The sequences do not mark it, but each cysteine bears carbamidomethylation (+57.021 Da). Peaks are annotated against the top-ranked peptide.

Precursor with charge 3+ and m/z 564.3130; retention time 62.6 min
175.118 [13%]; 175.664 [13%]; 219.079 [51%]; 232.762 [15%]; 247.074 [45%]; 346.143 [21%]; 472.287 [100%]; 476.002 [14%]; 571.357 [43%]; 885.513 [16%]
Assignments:
mz,ion
175.118,y(1)
472.287,y(4)
571.357,y(5)
885.513,y(8)
247.074,b(2)
346.143,b(3)
219.079,a(2)
Call: DMVLTFVNSLVPTVR
P(correct): 0.90
Precursor error: +2.8 ppm
Share of listed intensity explained: 87%
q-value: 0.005

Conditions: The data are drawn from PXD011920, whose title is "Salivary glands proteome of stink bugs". The sample: material: salivary glands (mature females); extract: soluble protein, trypsin digest. The proteins underwent trypsin digestion. What were the spectra measured on? Q Exactive Plus.